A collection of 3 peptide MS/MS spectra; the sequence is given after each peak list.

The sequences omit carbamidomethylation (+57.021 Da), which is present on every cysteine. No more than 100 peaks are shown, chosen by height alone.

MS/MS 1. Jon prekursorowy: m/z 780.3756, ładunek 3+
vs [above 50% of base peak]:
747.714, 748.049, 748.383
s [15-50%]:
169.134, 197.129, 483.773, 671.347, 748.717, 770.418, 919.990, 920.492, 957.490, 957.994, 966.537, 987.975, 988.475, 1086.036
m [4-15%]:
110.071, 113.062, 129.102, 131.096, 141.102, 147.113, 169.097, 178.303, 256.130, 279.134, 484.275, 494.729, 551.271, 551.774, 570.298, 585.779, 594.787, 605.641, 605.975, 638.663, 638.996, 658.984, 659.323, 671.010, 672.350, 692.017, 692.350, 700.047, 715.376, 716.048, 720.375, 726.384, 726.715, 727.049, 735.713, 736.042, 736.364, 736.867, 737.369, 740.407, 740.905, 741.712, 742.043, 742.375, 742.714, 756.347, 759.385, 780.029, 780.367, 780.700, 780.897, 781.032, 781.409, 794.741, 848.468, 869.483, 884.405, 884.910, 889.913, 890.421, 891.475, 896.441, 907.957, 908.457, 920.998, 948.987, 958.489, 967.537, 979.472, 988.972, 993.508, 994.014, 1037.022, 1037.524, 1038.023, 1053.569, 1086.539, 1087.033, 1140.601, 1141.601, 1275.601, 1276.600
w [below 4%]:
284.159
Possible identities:
#1 S(+79.97)VSM(+15.99)GSADRVLSSPVVTQASHK (confidence 95%)
Modifications: phosphorylation on S1 and oxidation on M4
Chemical formula: C93H160N29O37PS
Calculated mass: 2338.0988 Da
Intensity explained: 61%
Protein: Protein ESSENTIAL FOR POTEXVIRUS ACCUMULATION 1 (EXA1, Q9FMM3)
Protein positions: 1541-1562
Species: Arabidopsis thaliana
Measured neutral mass: 2338.105 Da
Annotated peaks: 748.049 precursor-H3PO4^3 13C, 747.714 precursor-H3PO4^3, 748.383 precursor-H3PO4^3 13C2, 748.717 precursor-H3PO4^3 13C3, 966.537 y9, 920.492 y18^2 13C, 483.773 y9^2, 169.134 int PV-CO, 919.990 y18^2, 671.347 y6, 197.129 int PV, 770.418 y7, 129.102 y1-H2O, 1037.524 y20^2 13C, 551.271 b11-H3PO4^2, 1140.601 y11, 780.700 precursor^3 13C, 736.364 b15-H3PO4^2, 484.275 y9^2 13C, 780.367 precursor^3, 967.537 y9 13C, 1037.022 y20^2, 781.032 precursor^3 13C2, 891.475 y17^2, 1141.601 y11 13C, 147.113 y1, 1053.569 y10, 594.787 b12-H3PO4^2, 920.998 y18^2 13C2, 551.774 b11-H3PO4^2 13C, 994.014 y19^2 13C, 672.350 y6 13C, 993.508 y19^2, 494.729 b10-H3PO4^2, 736.867 b15-H3PO4^2 13C, 169.097 b2-H3PO4, 570.298 y5, 869.483 y8, 110.071 imm H, 256.130 b3-H3PO4, 1038.023 y20^2 13C2, 1276.600 b13-H3PO4 13C, 737.369 b15-H3PO4^2 13C2, 1275.601 b13-H3PO4, 284.159 int SPV

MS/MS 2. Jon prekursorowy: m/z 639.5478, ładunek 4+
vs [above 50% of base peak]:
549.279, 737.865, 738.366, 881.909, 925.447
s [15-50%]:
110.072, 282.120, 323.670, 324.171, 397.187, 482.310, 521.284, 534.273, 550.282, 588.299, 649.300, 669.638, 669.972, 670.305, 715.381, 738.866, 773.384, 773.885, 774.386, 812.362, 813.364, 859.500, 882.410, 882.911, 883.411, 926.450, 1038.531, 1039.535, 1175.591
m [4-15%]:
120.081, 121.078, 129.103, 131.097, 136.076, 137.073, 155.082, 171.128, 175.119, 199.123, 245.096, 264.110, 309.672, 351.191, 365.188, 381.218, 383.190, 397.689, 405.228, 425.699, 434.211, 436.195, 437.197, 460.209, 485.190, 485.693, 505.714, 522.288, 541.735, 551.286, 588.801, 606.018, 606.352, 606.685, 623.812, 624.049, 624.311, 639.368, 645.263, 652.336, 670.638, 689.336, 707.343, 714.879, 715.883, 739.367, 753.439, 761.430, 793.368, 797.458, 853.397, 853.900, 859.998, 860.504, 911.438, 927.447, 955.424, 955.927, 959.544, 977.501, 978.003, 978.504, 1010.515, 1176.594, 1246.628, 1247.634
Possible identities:
#1 SGHPGLPM(+15.99)GCAPMAHILYDEVMR (confidence 99%)
Modifications: oxidation on M8
Chemical formula: C109H171N31O32S4
Calculated mass: 2554.1589 Da
Intensity explained: 76%
Protein: Transketolase-1, chloroplastic (TKL-1, Q8RWV0)
Protein positions: 101-123
Species: Arabidopsis thaliana
Measured neutral mass: 2554.162 Da
Annotated peaks: 549.279 b6, 737.865 y12^2, 925.447 y7, 738.366 y12^2 13C, 881.909 y15^2, 882.410 y15^2 13C, 323.670 b7^2, 812.362 y6, 550.282 int PMAHI, 738.866 y12^2 13C2, 110.072 imm H, 926.450 y7 13C, 1038.531 y8, 882.911 y15^2 13C2, 773.384 y13^2, 282.120 b3, 669.972 y17^3 13C, 773.885 y13^2 13C, 669.638 y17^3, 521.284 a6, 397.187 b8^2, 1175.591 y9, 813.364 y6 13C, 1039.535 y8 13C, 649.300 y5, 774.386 y13^2 13C2, 588.299 y9^2, 670.305 y17^3 13C2, 534.273 y4, 883.411 y15^2 13C3, 324.171 b7^2 13C, 437.197 int PMAH, 739.367 y12^2 13C3, 1176.594 y9 13C, 436.195 b5, 793.368 b8, 623.812 y10^2, 405.228 y3, 245.096 int PM(+15.99), 1246.628 y10, 927.447 y7 13C2, 136.076 imm Y, 853.900 y14^2 13C, 522.288 a6 13C, 689.336 y11^2, 551.286 int PMAHI 13C, 175.119 y1, 624.311 y10^2 13C, 955.927 y16^2 13C, 425.699 b9^2, 588.801 y9^2 13C, 670.638 y17^3 13C3, 155.082 int PG, 853.397 y14^2, 397.689 b8^2 13C, 955.424 y16^2, 264.110 b3-H2O, 1247.634 y10 13C, 505.714 b10^2

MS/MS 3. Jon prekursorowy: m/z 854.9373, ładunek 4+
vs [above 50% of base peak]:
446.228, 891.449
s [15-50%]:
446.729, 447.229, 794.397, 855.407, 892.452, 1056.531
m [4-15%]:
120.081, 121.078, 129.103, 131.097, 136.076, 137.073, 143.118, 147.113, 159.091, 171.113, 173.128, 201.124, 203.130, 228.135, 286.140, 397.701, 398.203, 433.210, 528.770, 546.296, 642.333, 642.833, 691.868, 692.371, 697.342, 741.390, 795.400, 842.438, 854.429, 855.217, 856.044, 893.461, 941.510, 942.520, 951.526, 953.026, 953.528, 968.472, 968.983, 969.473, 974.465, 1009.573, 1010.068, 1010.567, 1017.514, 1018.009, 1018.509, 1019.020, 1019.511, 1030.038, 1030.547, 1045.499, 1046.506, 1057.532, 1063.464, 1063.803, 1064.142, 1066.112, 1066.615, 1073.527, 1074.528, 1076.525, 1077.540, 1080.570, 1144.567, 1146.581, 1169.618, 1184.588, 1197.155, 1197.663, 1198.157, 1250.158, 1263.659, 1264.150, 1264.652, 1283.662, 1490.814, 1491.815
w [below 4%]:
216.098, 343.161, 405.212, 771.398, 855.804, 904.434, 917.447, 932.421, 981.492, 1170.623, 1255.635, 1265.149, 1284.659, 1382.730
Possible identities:
#1 KLTENGQAVDLNVVLDKLM(+15.99)NEGGAPPGGFFGGR (confidence 99%)
Modifications: oxidation on M19
Chemical formula: C149H238N42O48S
Calculated mass: 3415.7194 Da
Intensity explained: 64%
Measured neutral mass: 3415.720 Da
Annotated peaks: 446.228 y9^2, 891.449 y9, 446.729 y9^2 13C, 892.452 y9 13C, 794.397 y8, 447.229 y9^2 13C2, 1056.531 b10, 691.868 b13^2, 397.701 y8^2, 1018.509 y20^2 13C, 1264.150 b24^2 13C, 1018.009 y20^2, 795.400 y8 13C, 286.140 int AVD, 120.081 imm F, 692.371 b13^2 13C, 143.118 int AV-CO, 1264.652 b24^2 13C2, 968.472 y19^2, 842.438 b8, 1057.532 b10 13C, 941.510 b9, 1263.659 b24^2, 1076.525 y12, 1019.511 y20^2 13C3, 1019.020 y20^2 13C2, 697.342 y7, 893.461 y9 13C2, 228.135 int LN, 642.833 b12^2 13C, 171.113 int AV, 642.333 b12^2, 1077.540 y12 13C, 969.473 y19^2 13C2, 1283.662 b12, 528.770 b10^2, 968.983 y19^2 13C, 398.203 y8^2 13C, 942.520 b9 13C, 1169.618 b11, 1265.149 b24^2 13C3, 1170.623 b11 13C, 1284.659 b12 13C, 343.161 int DLN, 1382.730 b13, 771.398 b7

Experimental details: The specimen is from Arabidopsis thaliana. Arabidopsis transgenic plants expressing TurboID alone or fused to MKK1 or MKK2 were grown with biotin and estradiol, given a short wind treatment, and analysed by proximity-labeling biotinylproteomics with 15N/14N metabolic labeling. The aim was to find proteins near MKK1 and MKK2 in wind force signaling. What were the spectra measured on? Orbitrap Fusion Lumos.